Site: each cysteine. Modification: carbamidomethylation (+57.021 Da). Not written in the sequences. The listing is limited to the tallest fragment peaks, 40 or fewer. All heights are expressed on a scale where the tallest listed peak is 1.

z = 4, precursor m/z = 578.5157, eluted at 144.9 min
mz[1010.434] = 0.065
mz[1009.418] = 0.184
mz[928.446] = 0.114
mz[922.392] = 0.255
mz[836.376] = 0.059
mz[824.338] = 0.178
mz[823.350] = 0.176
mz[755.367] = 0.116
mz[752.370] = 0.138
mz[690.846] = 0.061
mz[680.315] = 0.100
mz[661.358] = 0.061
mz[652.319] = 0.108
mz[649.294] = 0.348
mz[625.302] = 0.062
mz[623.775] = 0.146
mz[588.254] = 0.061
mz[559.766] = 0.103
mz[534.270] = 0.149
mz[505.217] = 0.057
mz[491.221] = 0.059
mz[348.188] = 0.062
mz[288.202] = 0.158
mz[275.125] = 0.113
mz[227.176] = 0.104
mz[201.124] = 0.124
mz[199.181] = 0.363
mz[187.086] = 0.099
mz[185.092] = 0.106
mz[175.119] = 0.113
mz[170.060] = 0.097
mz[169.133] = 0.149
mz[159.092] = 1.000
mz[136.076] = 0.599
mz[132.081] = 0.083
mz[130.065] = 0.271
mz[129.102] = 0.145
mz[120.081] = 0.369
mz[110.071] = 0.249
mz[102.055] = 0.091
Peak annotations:
  348.188 y3
  534.270 y4
  649.294 y5
  559.766 y9++
  275.125 b2
  823.350 b7
  1009.418 b8
  505.217 b8++
  129.102 y1-H2O
  588.254 b10-H2O++
  185.092 internal PS
  102.055 immonium E
  110.071 immonium H
  120.081 immonium F
  159.092 immonium W
Peptide: HHEGFTNWPSPVSWN[+0.9840]WNSK [high]
Modified residues: deamidation on N15; Elemental formula: C107H139N29O30; Calculated monoisotopic mass: 2310.0243 Da; Intensity explained: 47%; Protein match: Tissue alpha-L-fucosidase (FUCA1, P04066); Organism: Homo sapiens; Order not shown by the fragments: E3-N7, P9-S10, P11-W14, N17-K19

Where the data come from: Organism of origin: Homo sapiens. Proteolysis was carried out with trypsin. Fragmentation used: HCD.